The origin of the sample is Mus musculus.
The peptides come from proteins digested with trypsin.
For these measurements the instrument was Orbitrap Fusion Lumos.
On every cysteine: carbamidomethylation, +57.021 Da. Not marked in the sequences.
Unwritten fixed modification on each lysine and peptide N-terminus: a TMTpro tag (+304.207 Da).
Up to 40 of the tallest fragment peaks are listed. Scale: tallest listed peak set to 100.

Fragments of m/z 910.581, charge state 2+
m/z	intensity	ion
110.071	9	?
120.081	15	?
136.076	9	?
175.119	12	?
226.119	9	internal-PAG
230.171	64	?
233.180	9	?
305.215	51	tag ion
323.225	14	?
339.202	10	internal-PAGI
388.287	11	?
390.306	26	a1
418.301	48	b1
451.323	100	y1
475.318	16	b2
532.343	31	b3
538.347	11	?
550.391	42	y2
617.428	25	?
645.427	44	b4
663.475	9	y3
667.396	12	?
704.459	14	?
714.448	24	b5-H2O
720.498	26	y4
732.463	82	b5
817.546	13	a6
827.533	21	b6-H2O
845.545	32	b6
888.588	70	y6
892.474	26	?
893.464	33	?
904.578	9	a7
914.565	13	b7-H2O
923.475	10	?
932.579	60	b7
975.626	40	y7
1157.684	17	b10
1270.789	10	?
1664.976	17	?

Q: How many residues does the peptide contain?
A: Number of residues: 13.

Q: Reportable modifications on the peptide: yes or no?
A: No modification to report.

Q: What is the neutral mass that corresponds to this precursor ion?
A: A neutral mass of 1819.147 Da follows from (m/z − 1.00728) × 2.

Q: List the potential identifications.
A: LGGLSISPAGIVK
Confidence in the match: high, 99%

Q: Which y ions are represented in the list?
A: y1, y2, y3, y4, y6 and y7.

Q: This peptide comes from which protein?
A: Histone deacetylase 11 (Hdac11, Q91WA3), residues 268 to 280.

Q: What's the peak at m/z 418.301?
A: That's b1 at m/z 418.301, in other words the first residue (L), charge 1+.